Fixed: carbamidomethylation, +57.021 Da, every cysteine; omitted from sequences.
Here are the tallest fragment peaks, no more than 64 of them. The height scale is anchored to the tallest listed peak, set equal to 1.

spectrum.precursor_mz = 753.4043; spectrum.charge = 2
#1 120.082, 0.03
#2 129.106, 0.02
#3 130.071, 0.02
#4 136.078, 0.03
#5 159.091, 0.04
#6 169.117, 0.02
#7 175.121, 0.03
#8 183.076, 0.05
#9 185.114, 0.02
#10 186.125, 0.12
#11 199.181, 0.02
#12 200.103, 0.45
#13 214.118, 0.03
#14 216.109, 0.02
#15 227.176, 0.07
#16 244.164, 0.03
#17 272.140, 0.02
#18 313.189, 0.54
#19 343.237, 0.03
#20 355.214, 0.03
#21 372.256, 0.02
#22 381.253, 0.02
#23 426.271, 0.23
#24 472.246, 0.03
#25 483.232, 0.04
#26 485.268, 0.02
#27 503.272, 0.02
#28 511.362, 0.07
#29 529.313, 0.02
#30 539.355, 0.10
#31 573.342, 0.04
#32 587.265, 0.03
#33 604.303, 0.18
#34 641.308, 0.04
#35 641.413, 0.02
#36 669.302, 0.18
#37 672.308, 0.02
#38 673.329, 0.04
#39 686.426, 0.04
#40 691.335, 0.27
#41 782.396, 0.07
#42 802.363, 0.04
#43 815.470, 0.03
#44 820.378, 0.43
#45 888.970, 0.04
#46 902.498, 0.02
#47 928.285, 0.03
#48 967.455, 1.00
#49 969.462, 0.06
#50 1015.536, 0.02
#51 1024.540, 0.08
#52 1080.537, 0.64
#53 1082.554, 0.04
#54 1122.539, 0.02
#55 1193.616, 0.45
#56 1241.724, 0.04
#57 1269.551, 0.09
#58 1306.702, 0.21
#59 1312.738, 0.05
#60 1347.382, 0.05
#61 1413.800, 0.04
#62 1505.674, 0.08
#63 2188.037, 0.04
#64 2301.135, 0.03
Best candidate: AQILLFESPTSSGR
How sure: very high
PTMs: none
Elemental formula: C66H108N18O22
Calculated monoisotopic mass: 1504.7886 Da
Precursor mass error: +3.6 ppm
Matched intensity: 74%
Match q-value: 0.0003
Protein: Cinnamoyl-CoA reductase 1 (E5676_scaffold119G00690, A0A5A7UZ01)
Position in protein: 238-251
Organism: Cucumis melo
Observed mass: 1504.794 Da
Matched peaks: 120.082 (immonium F), 175.121 (y1), 183.076 (b2-NH3), 199.181 (internal-IL-CO), 200.103 (b2), 227.176 (internal-IL), 313.189 (b3), 426.271 (b4), 511.362 (a5), 539.355 (b5), 604.303 (y6), 673.329 (y7-H2O), 686.426 (b6), 691.335 (y7), 802.363 (y8-H2O), 815.470 (b7), 820.378 (y8), 902.498 (b8), 967.455 (y9), 1080.537 (y10), 1193.616 (y11), 1306.702 (y12)

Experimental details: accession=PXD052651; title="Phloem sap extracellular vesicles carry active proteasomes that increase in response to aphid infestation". Taxon: Cucumis melo var. momordica. Conditions of this sample: material: phloem sap extracellular vesicles. Protease: trypsin. Recorded on TripleTOF 5600.